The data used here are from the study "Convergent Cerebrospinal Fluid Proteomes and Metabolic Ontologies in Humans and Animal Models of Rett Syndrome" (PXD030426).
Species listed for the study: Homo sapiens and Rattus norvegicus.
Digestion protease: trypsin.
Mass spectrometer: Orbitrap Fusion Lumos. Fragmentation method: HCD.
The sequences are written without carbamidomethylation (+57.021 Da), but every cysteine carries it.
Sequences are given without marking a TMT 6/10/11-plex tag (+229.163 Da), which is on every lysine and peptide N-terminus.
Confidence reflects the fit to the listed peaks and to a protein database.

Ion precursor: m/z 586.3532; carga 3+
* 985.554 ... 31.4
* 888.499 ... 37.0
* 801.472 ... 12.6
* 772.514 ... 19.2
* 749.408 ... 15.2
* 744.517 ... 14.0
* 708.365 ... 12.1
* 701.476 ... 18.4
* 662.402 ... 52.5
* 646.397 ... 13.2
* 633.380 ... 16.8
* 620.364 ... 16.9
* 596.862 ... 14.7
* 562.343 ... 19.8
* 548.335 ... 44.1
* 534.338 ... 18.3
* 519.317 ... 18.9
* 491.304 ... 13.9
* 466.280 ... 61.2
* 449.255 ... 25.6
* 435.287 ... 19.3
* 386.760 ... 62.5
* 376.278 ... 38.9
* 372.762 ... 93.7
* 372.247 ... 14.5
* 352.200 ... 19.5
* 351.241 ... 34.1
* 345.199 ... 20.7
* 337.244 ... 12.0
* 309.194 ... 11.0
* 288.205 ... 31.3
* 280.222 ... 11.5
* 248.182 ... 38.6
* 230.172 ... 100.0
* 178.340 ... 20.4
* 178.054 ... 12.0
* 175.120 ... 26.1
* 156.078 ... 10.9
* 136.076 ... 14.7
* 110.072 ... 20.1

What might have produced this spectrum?
KNAPPEPVPPPR
Match probability: 0.99

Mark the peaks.
m/z 175.12: y1
m/z 230.17: whole tag
m/z 351.24: b2^2
m/z 352.20: y3-NH3
m/z 386.76: b3^2
m/z 435.29: b4^2
m/z 449.26: y4-NH3
m/z 466.28: y4
m/z 548.34: b6^2
m/z 596.86: b7^2
m/z 646.40: b8^2
m/z 662.40: y6
m/z 701.48: b2
m/z 744.52: a3
m/z 772.51: b3
m/z 888.50: y8
m/z 985.55: y9

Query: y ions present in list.
y1, y4, y6, y8 and y9.

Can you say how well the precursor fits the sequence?
Compared with the calculated m/z (586.3540), the error amounts to -1.3 ppm.

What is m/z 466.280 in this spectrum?
The peak at m/z 466.280 is y4: the last 4 residues (PPPR), charge 1+.